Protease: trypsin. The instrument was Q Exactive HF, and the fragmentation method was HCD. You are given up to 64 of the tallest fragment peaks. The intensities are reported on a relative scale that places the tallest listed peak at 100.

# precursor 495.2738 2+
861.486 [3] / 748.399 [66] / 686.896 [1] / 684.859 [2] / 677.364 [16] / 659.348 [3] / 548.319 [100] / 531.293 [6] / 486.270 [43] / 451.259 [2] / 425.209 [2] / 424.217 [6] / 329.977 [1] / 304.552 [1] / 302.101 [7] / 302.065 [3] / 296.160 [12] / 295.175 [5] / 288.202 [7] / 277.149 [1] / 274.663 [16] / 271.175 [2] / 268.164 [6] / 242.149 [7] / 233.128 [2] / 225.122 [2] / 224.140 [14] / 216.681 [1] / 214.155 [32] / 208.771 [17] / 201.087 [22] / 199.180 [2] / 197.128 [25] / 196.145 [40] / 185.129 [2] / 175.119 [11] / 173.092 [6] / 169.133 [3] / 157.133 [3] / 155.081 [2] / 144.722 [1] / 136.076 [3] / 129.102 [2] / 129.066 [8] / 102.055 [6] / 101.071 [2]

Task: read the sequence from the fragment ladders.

Precursor: m/z 495.2738; charge: 2+; neutral mass: 988.533 Da.

y series, C-terminal residue first, counted from water plus a proton (19.018):
y1 175.119: +156.101 = R
y2 288.202: +113.083 = L/I
y4 548.319: +260.117 = a gap (could be L/I + M(+15.99), or P + Y, in either order)
y5 677.364: +129.045 = E
y6 748.399: +71.035 = A
y7 861.486: +113.087 = L/I
How far from the last y ion to MH+? 128.05 = Q

Together the steps give QLAE{260.117}LR, with each open stretch written as its mass. Leu and Ile weigh the same, so both are written L.

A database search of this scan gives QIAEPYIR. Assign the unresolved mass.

PY accounts for the 260.117 gap (calc. 260.116).
The whole peptide comes to 988.534 Da, against 988.533 measured.

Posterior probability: 0.99
Peaks accounted for: y4+ 548.319, y6+ 748.399, precursor-H2O++ 486.270, a2+ 214.155, AE internal 201.087, y5+ 677.364, y4++ 274.663, b2-H2O+ 224.140, b3-NH3+ 296.160, y1+ 175.119, b2+ 242.149, y2+ 288.202, b4-H2O+ 424.217, AE-CO internal 173.092, y4-NH3+ 531.293, E immonium 102.055, b3-H2O+ 295.175, y7+ 861.486, Y immonium 136.076, y5-H2O+ 659.348, IA-CO internal 157.133, b2-NH3+ 225.122, IA internal 185.129, a1+ 101.071, b4-NH3+ 425.209, y2-NH3+ 271.175